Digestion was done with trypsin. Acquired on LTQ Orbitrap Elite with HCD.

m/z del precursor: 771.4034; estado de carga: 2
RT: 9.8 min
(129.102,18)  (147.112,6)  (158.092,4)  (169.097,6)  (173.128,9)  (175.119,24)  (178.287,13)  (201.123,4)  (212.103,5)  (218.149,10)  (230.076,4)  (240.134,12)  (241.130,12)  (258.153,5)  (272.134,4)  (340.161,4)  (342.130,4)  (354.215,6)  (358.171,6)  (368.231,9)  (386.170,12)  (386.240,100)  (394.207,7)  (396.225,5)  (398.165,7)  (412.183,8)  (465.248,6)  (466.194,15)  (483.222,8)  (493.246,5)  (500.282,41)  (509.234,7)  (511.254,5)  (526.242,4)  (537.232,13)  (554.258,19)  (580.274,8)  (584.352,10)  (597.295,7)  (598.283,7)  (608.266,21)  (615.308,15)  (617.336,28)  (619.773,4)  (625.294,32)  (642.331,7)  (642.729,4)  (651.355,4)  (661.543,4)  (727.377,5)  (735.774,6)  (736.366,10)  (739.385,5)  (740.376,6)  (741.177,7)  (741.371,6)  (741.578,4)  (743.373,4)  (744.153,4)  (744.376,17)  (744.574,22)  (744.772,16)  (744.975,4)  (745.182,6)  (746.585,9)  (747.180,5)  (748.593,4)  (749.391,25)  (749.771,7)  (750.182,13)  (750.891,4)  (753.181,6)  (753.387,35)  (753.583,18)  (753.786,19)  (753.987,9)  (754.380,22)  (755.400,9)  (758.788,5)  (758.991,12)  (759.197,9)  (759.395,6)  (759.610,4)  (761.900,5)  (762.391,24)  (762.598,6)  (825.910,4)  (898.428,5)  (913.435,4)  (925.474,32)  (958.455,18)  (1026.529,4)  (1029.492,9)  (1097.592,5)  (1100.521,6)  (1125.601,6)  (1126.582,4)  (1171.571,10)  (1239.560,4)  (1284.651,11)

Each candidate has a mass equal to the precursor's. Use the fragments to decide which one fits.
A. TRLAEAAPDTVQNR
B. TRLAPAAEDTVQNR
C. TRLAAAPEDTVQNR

Answer: C

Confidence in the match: secure
Ions assigned:
y1: 175.119
y5: 617.336
y8: 958.455
y9: 1029.492
y10: 1100.521
y11: 1171.571
y12: 1284.651
b2: 258.153
b6: 584.352
b9: 925.474
b10: 1026.529
b11: 1125.601
y1-NH3: 158.092
y2-NH3: 272.134
b2-NH3: 241.130
b3-NH3: 354.215
a11: 1097.592
prec-H2O++: 762.391